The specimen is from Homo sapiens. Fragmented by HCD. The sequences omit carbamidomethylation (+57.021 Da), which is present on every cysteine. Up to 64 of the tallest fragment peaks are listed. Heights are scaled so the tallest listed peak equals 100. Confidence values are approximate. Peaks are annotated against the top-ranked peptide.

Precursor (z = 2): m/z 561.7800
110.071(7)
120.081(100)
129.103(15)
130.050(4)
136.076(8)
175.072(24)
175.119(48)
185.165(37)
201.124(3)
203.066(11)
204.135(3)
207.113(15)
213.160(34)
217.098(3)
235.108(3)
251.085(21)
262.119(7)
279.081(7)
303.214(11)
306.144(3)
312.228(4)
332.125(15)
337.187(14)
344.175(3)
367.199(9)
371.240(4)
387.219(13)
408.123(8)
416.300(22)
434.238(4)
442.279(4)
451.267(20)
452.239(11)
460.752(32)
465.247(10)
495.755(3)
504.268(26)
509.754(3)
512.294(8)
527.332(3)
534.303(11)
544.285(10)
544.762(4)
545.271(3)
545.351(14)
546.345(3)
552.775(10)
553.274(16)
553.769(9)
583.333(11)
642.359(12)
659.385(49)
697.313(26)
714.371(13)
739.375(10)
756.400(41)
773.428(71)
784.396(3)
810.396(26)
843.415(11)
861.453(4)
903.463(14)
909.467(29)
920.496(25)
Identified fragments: 175.119 y1 | 303.214 y2 | 416.300 y3 | 659.385 y5 | 773.428 y6 | 387.219 y6(2+) | 920.496 y7 | 460.752 y7(2+) | 504.268 y8(2+) | 203.066 b2 | 527.332 y4-H2O | 642.359 y5-NH3 | 756.400 y6-NH3 | 903.463 y7-NH3 | 452.239 y7-NH3(2+) | 495.755 y8-NH3(2+) | 332.125 b3-H2O | 175.072 a2 | 552.775 precursor-H2O(2+) | 553.274 precursor-NH3(2+) | 207.113 int. SF-CO | 217.098 int. SF-H2O | 235.108 int. SF | 262.119 int. FN | 120.081 imm(F)
Candidates, best first:
1. DSFNNELKR (99%)
Formula: C47H75N15O17
Error: -1.0 ppm
Backbone bonds with an ion: 7 of 8
Protein match: SWI/SNF-related matrix-associated actin-dependent regulator of chromatin subfamily E member 1 (SMARCE1, Q969G3)
Species: Homo sapiens
Neutral mass: 1121.545 Da
Order not fixed by the main ion series: N5-E6